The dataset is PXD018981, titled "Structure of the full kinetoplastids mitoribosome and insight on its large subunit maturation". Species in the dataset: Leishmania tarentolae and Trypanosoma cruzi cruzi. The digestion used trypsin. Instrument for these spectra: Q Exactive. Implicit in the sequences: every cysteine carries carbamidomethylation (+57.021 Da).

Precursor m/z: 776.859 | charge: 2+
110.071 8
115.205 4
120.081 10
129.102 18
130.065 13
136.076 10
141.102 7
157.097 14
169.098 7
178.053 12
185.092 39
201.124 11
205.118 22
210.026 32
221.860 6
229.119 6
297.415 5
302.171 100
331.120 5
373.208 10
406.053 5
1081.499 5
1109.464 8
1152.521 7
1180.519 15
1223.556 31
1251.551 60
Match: VEDYERWMAAPSV
ID confidence: 90%
Chemical formula: C69H101N17O22S; Share of listed intensity explained: 74%; Cleavages seen: 5 of 12; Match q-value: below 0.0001; Protein: Mitochondrial RNA binding complex 1 subunit (LtaPh_3327400, A0A640KWS6); Protein's organism: Leishmania tarentolae; Measured neutral mass: 1551.703 Da
Peak assignments:
302.17 y3
1251.55 b10
185.09 int. PS
1223.56 a10
205.12 y2
1180.52 b9
157.10 int. PS-CO
201.12 a2
136.08 Imm-Y
373.21 y4
1109.46 b8
1152.52 a9
141.10 int. AP-CO
169.10 int. AP
229.12 b2